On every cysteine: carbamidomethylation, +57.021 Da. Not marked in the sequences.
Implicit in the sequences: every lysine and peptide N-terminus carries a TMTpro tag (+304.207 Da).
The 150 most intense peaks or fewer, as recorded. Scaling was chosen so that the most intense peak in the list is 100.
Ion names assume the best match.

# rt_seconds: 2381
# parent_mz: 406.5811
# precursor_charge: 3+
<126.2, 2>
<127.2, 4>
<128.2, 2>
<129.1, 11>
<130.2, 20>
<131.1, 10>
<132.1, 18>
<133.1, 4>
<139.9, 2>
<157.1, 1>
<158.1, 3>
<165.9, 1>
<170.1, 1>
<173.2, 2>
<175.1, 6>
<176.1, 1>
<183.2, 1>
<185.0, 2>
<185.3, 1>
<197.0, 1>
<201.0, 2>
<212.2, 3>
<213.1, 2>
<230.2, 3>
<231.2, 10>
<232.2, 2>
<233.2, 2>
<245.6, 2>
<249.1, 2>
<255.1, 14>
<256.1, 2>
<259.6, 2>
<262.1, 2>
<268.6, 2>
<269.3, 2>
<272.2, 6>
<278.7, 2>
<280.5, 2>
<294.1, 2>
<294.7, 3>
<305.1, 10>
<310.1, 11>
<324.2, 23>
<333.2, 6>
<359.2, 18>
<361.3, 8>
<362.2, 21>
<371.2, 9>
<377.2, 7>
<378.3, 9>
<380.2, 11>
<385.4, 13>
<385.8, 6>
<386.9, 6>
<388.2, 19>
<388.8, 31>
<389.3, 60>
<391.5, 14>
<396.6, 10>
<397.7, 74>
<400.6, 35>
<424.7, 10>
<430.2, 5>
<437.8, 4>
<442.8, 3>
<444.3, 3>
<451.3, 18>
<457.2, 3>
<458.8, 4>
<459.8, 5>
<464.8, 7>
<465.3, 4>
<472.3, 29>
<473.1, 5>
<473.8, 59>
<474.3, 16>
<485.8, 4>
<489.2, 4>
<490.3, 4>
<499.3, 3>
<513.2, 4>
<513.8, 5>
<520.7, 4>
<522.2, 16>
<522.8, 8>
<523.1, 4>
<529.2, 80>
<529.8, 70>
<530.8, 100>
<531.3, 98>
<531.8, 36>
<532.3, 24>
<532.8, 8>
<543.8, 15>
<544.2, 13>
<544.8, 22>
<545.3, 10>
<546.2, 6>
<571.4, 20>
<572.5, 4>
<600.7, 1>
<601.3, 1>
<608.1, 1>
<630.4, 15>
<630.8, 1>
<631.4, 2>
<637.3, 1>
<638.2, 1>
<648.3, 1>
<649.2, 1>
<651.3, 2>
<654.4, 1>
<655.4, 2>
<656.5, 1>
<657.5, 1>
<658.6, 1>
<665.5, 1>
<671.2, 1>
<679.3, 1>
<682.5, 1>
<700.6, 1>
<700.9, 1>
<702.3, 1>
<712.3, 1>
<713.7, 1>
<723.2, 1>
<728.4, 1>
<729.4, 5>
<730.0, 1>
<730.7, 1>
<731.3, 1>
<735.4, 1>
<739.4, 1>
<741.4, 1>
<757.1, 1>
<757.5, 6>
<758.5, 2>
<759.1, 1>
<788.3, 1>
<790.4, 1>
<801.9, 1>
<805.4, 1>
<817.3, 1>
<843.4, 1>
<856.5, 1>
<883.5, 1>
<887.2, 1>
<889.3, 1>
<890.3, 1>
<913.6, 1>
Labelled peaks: 158.1: y1-NH3, 175.1: y1, 231.2: b1++, 255.1: y2-NH3, 272.2: y2, 324.2: b3++, 359.2: y3, 400.6: parent-H2O+++, 430.2: b5++, 472.3: y4, 473.8: b6++, 490.3: a2, 522.2: b7++, 571.4: y5, 572.5: y5 13C, 630.4: b3-NH3, 757.5: y7, 758.5: y7 13C
Call: RGEVLSPR
Probability correct: 99%
Next best: none
PTMs: only the fixed ones
Precursor mass error: +0.2 ppm
Matched intensity: 20%
Cleavages seen: 6 of 7
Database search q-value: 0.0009
Source protein: Putative glycosyltransferase (KY5_4995c, A0A291QEX9)

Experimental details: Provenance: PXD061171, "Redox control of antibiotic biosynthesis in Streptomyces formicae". Organism(s): Streptomyces formicae. Biomass from SFM agar (5 days, cellophane) lysed in SDS, chloroform/methanol precipitation, trypsin digestion in SDC, TMT16plex labelling, pooled, high-pH reversed-phase fractionation, LC-MS/MS on Orbitrap Eclipse. Conditions of this sample: material: whole-cell biomass; medium: SFM agar; time: 5 days growth. enzyme=trypsin. Measured on Orbitrap Eclipse (CID). Fragment masses are of low resolution, good to about 0.5 m/z.